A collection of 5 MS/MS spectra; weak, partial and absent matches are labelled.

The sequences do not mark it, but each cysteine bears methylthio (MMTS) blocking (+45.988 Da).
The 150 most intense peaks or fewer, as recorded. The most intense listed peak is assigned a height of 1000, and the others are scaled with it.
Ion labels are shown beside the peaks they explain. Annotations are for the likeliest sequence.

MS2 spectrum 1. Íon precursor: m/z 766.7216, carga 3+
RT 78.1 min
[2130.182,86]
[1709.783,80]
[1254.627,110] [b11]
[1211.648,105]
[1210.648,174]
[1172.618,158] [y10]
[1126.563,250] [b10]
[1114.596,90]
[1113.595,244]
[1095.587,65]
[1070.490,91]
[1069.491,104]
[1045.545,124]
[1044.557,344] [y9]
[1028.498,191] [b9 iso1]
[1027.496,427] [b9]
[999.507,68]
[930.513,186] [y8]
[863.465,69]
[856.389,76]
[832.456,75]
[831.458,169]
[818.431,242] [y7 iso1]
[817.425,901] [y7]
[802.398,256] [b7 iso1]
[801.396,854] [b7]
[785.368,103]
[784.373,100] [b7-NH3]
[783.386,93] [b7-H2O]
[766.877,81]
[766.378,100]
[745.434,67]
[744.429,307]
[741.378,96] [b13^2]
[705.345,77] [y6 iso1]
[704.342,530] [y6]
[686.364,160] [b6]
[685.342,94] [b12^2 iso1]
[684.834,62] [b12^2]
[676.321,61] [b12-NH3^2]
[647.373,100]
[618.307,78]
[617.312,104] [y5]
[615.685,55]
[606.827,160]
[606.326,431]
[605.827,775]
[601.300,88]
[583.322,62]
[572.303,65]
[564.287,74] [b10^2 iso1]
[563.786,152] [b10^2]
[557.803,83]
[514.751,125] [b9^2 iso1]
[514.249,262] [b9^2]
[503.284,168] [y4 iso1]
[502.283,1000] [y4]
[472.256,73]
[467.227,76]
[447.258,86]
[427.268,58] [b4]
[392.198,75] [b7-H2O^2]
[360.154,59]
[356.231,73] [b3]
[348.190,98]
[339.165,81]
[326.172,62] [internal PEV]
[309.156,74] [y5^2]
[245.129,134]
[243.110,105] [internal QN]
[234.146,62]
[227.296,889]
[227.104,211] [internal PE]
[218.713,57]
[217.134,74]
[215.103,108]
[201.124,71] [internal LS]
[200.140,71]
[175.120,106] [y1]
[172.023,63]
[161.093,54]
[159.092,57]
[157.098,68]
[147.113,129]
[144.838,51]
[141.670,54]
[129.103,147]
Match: QAK[+28.0313]AMQDPEVQNILSDPVMR [medium]

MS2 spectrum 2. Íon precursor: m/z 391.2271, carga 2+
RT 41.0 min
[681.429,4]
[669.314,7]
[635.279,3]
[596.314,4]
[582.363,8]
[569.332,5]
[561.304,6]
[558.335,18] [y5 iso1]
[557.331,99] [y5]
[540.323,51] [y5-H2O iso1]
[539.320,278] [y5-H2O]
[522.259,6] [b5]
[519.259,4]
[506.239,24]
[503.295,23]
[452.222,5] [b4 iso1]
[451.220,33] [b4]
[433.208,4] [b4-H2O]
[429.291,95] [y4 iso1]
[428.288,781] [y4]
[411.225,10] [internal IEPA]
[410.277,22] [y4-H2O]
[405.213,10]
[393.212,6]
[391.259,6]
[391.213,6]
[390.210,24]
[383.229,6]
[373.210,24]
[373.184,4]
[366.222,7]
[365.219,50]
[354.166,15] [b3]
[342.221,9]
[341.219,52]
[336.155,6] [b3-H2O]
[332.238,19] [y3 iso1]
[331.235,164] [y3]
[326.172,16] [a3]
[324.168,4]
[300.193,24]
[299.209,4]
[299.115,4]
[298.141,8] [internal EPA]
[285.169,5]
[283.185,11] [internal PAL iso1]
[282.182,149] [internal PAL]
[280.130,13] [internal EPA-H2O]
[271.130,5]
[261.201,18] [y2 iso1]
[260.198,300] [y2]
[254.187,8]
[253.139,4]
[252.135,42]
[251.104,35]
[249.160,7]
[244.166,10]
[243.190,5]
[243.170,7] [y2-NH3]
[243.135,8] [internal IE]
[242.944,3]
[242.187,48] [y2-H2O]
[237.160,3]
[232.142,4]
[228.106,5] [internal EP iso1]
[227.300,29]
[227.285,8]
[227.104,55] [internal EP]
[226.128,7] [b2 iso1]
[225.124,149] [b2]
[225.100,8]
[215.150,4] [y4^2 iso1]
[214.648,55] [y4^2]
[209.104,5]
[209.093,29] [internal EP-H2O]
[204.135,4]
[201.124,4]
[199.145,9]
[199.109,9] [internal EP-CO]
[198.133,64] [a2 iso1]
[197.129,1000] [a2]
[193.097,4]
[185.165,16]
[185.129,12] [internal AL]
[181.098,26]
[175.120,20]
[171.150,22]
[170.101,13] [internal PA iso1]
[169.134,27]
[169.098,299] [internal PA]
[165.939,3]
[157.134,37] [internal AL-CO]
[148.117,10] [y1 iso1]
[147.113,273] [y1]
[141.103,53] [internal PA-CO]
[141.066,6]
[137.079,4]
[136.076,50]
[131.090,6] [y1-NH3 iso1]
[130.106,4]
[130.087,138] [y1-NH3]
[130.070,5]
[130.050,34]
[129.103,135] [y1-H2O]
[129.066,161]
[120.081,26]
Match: E[-18.0106]IEPALK [medium]; alternatively EIE[-18.0106]PALK [very low]

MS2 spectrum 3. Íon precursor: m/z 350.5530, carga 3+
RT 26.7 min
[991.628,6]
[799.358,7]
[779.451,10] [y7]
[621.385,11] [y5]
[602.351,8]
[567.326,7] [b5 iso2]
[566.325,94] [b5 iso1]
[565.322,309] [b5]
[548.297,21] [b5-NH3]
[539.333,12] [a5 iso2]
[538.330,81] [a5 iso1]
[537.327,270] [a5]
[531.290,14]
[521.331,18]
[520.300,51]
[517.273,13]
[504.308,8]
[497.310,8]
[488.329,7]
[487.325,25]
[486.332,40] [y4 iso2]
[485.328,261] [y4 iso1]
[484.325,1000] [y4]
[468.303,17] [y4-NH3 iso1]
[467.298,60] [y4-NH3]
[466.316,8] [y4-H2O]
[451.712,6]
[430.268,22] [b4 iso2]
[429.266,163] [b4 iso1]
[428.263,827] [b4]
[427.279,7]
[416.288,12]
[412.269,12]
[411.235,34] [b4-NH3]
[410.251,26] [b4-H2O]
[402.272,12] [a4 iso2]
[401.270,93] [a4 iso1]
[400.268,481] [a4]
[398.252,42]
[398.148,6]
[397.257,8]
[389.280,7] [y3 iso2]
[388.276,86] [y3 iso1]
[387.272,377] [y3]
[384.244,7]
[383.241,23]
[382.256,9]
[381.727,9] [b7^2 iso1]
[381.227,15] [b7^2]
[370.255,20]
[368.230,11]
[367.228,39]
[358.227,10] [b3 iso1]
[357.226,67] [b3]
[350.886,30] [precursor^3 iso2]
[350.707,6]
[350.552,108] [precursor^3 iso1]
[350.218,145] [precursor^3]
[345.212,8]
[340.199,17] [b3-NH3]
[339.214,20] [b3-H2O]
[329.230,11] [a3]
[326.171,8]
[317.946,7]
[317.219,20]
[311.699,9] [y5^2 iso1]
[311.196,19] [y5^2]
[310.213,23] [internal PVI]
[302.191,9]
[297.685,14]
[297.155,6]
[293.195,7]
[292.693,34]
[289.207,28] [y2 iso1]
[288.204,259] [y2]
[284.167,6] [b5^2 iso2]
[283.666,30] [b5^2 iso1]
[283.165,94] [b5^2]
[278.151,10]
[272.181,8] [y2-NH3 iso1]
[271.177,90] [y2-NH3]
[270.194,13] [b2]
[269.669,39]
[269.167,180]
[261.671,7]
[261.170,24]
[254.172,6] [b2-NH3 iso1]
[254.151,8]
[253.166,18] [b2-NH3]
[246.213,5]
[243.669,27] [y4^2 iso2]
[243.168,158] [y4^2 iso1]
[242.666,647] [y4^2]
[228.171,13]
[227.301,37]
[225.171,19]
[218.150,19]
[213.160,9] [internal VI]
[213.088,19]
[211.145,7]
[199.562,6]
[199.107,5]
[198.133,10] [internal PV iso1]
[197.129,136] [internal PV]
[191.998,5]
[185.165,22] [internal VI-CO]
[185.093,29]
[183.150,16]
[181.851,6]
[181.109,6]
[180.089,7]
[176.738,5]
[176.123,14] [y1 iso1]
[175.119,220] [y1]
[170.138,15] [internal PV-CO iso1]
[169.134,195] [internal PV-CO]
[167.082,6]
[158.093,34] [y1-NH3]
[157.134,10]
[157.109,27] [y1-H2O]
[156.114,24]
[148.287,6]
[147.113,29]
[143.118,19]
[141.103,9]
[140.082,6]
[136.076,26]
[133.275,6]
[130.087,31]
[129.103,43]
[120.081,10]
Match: RLSAHPVIR via the M+1 peak [high]
Calculated mass: 1047.6301 Da | Intensity explained: 85% | Cleavages seen: 7 of 8 | Source protein: Sorting nexin 2A (SNX2A, Q8L5Z7) | Position in protein: 254-262

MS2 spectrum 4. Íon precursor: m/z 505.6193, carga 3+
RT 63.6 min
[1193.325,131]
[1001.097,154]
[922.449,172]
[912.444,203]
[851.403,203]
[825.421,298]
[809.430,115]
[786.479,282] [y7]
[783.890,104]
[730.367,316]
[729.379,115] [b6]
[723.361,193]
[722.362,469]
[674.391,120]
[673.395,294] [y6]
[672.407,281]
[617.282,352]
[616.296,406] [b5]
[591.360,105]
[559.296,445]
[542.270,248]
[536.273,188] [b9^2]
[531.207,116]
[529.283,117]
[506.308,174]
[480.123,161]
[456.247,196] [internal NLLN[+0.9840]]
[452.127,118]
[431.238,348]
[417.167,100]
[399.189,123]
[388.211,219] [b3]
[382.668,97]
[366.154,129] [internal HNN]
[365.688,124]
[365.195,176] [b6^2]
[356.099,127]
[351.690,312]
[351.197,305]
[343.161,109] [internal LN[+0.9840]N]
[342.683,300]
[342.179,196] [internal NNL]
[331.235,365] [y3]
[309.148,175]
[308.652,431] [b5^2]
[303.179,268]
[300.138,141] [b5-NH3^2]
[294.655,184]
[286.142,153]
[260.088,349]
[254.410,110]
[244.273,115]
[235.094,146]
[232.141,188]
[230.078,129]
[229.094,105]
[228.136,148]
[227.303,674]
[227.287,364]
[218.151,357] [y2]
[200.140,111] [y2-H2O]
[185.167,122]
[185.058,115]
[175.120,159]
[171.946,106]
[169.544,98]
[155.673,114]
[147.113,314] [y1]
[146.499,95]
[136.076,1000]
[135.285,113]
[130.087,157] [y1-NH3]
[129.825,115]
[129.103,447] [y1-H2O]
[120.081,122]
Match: IHHNNLLN[+0.9840]NILAK [low]; alternatively IHHNNLLNN[+0.9840]ILAK [low]

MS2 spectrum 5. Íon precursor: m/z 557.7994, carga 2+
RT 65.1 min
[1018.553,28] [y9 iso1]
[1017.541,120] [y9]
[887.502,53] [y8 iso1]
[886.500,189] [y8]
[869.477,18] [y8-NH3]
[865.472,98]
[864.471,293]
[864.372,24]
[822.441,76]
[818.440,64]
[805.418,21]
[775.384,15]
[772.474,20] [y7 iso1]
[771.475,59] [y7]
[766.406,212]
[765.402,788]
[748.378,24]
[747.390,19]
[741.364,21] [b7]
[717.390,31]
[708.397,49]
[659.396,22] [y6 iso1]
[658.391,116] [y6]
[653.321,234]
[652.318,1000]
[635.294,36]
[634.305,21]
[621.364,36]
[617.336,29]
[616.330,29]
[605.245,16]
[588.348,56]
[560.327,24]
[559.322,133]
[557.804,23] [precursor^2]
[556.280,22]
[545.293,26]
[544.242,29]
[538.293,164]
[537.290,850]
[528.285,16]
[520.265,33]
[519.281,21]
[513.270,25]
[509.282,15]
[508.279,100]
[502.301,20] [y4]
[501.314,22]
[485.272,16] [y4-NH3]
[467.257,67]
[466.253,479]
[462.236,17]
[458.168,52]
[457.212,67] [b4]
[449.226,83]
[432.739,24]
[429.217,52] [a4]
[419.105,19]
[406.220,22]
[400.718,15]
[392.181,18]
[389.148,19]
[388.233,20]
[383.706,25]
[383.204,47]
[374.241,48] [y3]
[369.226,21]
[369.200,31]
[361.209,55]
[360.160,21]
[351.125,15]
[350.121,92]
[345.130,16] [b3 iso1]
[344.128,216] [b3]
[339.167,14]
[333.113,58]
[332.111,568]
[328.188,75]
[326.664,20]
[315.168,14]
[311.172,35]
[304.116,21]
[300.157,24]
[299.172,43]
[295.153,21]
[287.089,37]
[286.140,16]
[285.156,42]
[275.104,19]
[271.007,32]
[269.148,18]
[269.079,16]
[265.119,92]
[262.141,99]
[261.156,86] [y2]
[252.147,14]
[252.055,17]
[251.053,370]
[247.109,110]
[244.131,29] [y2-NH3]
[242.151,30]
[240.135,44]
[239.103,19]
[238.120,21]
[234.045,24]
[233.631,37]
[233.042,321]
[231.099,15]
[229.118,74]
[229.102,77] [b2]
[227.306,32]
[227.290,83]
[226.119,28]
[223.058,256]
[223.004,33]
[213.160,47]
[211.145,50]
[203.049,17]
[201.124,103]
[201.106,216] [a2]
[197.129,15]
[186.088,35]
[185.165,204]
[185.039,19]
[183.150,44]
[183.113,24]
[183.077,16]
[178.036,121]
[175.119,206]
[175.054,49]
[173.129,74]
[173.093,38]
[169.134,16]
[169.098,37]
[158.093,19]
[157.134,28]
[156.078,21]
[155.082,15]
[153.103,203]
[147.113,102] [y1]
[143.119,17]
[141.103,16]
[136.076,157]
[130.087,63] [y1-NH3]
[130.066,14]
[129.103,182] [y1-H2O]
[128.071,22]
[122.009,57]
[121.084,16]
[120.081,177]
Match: PMDIVGQLNK [fairly high]
Calculated mass: 1113.5852 Da | Intensity explained: 15% | Cleavages seen: 8 of 9

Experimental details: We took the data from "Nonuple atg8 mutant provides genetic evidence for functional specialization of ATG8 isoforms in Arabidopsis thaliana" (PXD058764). The specimen is from Arabidopsis thaliana. Sample details: strain: Col-0; material: seedlings, 7-day-old; extract: streptavidin pull-down of biotinylated proteins, on-bead trypsin digest. Cleavage enzyme: trypsin. Acquisition: HCD on Orbitrap Exploris 480.